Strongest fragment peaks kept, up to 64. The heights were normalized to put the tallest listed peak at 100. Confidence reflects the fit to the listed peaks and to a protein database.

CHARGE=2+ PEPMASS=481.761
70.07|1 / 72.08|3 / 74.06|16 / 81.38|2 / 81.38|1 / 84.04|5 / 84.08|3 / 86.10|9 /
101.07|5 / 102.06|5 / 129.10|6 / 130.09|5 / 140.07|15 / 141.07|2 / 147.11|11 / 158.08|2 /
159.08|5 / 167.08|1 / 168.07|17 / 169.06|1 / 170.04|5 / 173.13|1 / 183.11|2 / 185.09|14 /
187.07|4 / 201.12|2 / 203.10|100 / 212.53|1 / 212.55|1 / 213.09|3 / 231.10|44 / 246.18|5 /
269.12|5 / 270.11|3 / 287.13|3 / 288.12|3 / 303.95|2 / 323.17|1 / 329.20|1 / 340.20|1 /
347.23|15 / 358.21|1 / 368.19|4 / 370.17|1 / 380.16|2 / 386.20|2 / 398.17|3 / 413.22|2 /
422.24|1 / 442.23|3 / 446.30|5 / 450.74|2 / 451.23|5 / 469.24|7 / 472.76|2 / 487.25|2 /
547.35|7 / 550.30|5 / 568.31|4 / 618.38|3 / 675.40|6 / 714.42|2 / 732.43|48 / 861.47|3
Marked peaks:
y1 +K: 147.11
y2 +V: 246.18
y3 +T: 347.23
y4 +V: 446.30
y5 +T: 547.35
y6 +A: 618.38
y7 +G: 675.40
y8 +G: 732.43
y9 +E: 861.47
b2 +TE: 231.10
b3 +G: 288.12
y1-H2O: 129.10
y1-NH3: 130.09
y7-H2O++: 329.20
y8-H2O: 714.42
b2-H2O: 213.09
b3-H2O: 270.11
b5-H2O: 398.17
a1: 74.06
a2: 203.10
precursor-H2O++: 472.76
internal-EG-CO: 159.08
internal-EG-H2O: 169.06
internal-TV-CO: 173.13
internal-TV-H2O: 183.11
internal-EG: 187.07
internal-TV: 201.12
internal-GGAT: 287.13
immonium V: 72.08
immonium E-H2O: 84.04
immonium K-NH3: 84.08
immonium E: 102.06
First choice: TEGGATVTVK (99%)
Chemical formula: C40H71N11O16; Theoretical neutral mass: 961.5080 Da; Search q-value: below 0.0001; Protein's organism: Mus musculus; Observed mass: 961.507 Da

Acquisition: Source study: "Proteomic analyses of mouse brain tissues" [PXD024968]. The sample was obtained from Mus musculus. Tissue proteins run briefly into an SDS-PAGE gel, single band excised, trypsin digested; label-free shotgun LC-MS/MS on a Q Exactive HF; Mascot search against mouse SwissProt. The proteins were cleaved with trypsin. The peptide ions were fragmented by HCD; the mass spectrometer was Q Exactive HF.